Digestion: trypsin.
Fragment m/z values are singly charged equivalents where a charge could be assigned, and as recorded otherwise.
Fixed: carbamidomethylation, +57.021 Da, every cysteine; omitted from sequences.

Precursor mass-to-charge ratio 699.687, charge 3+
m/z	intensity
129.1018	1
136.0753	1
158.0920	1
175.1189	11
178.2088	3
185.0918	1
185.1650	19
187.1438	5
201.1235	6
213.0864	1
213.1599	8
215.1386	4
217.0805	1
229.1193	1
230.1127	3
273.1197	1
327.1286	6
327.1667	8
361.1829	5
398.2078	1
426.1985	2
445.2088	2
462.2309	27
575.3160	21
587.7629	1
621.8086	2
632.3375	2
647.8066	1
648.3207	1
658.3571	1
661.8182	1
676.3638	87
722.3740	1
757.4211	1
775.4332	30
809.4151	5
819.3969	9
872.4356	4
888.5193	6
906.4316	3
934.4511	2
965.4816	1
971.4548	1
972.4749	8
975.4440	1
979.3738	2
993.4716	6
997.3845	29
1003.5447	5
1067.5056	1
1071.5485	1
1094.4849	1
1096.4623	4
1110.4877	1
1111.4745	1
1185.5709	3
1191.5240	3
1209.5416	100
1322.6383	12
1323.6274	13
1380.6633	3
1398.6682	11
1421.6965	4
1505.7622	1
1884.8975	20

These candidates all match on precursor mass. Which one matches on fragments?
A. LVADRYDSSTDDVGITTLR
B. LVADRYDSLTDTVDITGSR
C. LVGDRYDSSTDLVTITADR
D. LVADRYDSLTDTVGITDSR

C - LVGDRYDSSTDLVTITADR. How many b and y ions does each candidate match? 3 for A, 4 for B, 17 for C and 4 for D.

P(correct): 99%
What each peak is:
1209.54 b11
676.36 y6
775.43 y7
462.23 y4
575.32 y5
1884.90 y17
185.17 a2
1322.64 b12
175.12 y1
819.40 b7
213.16 b2
993.47 b9
888.52 y8
201.12 int(VT)
187.14 int(TI-CO)
1003.54 y9
809.42 b15-H2O++
361.18 y3
1421.70 b13
215.14 int(TI)
906.43 b8
1191.52 b11-H2O
445.21 y4-NH3
229.12 int(DL)
757.42 y7-H2O
158.09 y1-NH3
975.44 b9-H2O
273.12 y2-NH3
217.08 int(TD)
661.82 b12++
658.36 y6-H2O
136.08 immonium Y